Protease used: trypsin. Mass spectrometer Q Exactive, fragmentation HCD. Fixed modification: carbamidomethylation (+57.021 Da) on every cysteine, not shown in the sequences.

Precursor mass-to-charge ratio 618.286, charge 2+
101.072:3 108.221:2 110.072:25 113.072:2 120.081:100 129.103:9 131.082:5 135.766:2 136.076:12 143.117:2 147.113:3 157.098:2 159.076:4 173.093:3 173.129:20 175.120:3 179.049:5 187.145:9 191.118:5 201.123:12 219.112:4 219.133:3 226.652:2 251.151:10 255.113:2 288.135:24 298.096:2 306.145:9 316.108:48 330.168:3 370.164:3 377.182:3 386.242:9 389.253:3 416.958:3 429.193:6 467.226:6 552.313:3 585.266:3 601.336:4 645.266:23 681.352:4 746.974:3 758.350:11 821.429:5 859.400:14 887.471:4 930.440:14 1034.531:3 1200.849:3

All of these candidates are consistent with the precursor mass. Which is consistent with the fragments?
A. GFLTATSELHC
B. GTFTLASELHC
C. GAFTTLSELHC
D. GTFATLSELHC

GTFATLSELHC, candidate D. Number of matched b and y ions: 4 for A, 7 for B, 7 for C and 10 for D.

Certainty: fairly high
Peak identities:
110.072: Imm-H
120.081: Imm-F
131.082: a2
159.076: b2
173.093: internal-AT
173.129: internal-LS-28
179.049: y1
191.118: internal-FA-28
201.123: internal-LS
219.112: internal-FA
251.151: internal-LH
288.135: b3-18
298.096: y2-18
306.145: b3
316.108: y2
330.168: internal-LSE
377.182: b4
429.193: y3
467.226: internal-SELH
645.266: y5
758.350: y6
859.400: y7
930.440: y8